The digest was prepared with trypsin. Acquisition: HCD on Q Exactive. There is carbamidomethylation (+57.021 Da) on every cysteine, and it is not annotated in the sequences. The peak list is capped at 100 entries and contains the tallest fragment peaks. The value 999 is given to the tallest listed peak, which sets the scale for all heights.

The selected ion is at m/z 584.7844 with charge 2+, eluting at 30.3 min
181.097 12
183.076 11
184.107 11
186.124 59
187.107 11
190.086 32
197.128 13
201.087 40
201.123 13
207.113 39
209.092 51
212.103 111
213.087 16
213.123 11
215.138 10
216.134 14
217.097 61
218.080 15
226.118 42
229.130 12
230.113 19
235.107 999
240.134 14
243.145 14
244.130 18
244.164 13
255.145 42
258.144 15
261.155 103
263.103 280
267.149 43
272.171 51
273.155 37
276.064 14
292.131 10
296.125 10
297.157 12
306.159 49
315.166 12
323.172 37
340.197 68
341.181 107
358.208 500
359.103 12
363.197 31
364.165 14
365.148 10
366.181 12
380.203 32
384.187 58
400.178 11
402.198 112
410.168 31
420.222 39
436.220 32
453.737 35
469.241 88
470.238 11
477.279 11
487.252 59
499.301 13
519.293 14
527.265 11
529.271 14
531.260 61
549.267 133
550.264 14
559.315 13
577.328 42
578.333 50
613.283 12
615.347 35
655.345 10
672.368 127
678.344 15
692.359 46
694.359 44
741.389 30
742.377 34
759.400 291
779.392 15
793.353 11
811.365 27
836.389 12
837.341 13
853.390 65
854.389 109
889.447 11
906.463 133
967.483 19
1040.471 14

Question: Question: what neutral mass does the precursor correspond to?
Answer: Taking the proton mass 1.00728 off the m/z and then multiplying by 2 gives 1167.554 Da.

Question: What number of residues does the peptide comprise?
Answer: A total of 10 residues.

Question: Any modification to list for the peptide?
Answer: Nope.

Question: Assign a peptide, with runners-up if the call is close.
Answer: DFFSGKEPNK
Estimated probability: 0.99

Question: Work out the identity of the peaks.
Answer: 261.155 y2 | 358.208 y3 | 487.252 y4 | 615.347 y5 | 672.368 y6 | 759.400 y7 | 380.203 y7^2 | 906.463 y8 | 453.737 y8^2 | 527.265 y9^2 | 263.103 b2 | 410.168 b3 | 811.365 b7 | 243.145 y2-H2O | 244.130 y2-NH3 | 340.197 y3-H2O | 341.181 y3-NH3 | 469.241 y4-H2O | 655.345 y6-NH3 | 741.389 y7-H2O | 742.377 y7-NH3 | 889.447 y8-NH3 | 793.353 b7-H2O | 235.107 a2 | 184.107 int. PN-CO | 186.124 int. GK | 212.103 int. PN | 240.134 int. KE-H2O | 255.145 int. SGK-H2O | 258.144 int. KE | 273.155 int. SGK | 292.131 int. FSG | 297.157 int. GKE-H2O | 315.166 int. GKE | 402.198 int. SGKE | 420.222 int. FSGK

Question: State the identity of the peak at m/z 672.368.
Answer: The identity of the m/z 672.368 peak is y6: the last 6 residues (GKEPNK), charge 1+.